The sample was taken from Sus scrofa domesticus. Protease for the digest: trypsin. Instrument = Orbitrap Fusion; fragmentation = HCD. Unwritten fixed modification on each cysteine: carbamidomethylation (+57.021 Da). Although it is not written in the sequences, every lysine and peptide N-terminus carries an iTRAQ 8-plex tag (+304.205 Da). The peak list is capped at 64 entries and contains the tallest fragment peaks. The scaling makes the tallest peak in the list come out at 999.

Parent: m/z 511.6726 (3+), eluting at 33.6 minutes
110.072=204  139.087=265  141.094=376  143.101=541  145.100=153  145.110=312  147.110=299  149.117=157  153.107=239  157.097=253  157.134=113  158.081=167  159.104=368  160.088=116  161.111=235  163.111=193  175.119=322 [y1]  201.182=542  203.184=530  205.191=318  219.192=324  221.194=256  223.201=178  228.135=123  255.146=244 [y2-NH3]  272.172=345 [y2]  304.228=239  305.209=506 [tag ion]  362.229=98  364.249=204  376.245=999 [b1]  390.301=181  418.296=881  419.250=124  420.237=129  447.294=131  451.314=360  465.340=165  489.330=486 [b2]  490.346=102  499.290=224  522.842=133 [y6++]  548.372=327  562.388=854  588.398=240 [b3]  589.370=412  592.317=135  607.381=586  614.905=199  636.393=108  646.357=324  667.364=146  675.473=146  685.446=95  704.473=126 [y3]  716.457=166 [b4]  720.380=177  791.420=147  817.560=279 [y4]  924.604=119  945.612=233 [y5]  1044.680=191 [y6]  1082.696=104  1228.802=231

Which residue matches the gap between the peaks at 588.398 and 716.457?
The residue matching the gap of 128.059 is glutamine (Q), residue mass 128.059.

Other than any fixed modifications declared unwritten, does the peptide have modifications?
Nope.

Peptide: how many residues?
Its length is 8 residues.

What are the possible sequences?
AIVQLKPR
Chance of being right: 99%

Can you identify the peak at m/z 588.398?
What appears at m/z 588.398 is b3, namely the first 3 residues (AIV), charge 1+.